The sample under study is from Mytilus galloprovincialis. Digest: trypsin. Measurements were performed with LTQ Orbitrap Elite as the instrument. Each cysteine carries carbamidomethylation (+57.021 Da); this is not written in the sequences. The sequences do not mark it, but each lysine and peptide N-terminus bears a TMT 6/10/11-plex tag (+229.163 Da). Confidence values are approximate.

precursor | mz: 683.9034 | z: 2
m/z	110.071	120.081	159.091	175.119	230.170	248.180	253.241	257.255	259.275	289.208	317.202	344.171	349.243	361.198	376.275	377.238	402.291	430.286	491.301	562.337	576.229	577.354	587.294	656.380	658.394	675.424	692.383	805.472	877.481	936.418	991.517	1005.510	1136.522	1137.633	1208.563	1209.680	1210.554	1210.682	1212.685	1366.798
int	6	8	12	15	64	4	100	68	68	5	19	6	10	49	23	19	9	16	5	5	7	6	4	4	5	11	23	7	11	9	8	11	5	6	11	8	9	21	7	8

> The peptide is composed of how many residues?
Length: 8 residues.

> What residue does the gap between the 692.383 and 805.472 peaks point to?
Gap of 113.089 observed, consistent with residue mass 113.084 for leucine or isoleucine (L/I).

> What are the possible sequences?
FISDLADK (0.99)

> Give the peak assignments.
y1 (376.275), y2 (491.301), y3 (562.337), y4 (675.424), y6 (877.481), b1 (377.238), b3 (577.354), b4 (692.383), b5 (805.472), b7 (991.517), y4-NH3 (658.394), a1 (349.243), precursor (1366.798), Imm-F (120.081), cleaved tag (230.170)

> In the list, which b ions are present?
b1, b3, b4, b5 and b7.